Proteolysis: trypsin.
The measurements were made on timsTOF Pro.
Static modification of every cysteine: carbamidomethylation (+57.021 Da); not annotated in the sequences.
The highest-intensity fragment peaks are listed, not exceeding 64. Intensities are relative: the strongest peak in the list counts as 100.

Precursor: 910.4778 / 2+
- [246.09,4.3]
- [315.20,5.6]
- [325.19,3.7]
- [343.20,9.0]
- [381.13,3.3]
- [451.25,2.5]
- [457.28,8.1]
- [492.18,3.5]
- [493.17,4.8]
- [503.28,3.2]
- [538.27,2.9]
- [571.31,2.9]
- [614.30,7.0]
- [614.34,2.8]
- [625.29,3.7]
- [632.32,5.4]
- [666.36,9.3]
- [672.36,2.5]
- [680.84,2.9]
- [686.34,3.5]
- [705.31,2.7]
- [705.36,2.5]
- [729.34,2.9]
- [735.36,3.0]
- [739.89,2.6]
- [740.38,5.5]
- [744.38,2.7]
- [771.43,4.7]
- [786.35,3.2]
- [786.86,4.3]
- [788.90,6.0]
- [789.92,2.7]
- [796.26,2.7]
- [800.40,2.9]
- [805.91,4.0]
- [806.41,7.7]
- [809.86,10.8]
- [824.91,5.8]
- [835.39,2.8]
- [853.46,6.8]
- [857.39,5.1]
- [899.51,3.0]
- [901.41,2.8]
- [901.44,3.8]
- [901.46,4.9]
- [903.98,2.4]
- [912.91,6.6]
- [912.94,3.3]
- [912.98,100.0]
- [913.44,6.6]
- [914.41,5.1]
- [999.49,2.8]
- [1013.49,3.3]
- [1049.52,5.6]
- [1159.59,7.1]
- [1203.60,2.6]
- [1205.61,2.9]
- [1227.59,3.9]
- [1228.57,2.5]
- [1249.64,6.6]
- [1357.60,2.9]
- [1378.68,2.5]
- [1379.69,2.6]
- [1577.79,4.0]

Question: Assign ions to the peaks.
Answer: y(3) = 315.20 | b(3)-H2O = 325.19 | b(3) = 343.20 | y(5) = 457.28 | b(5) = 571.31 | b(6) = 672.36 | y(13)-H2O²⁺ = 680.84 | y(7) = 735.36 | b(14)-H2O²⁺ = 744.38 | b(7) = 771.43 | b(15)²⁺ = 788.90 | y(8) = 806.41 | b(8) = 899.51 | prec-H2O²⁺ = 901.46 | y(10) = 1049.52 | y(12) = 1249.64 | y(13) = 1378.68 | y(13) isotope = 1379.69

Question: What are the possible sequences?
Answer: DKVVETVKDAYDAAAPK (99%)

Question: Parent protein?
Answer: Lea-1B' (D4NWG0), residues 37 to 53; it is shared, with other genes numbering 6.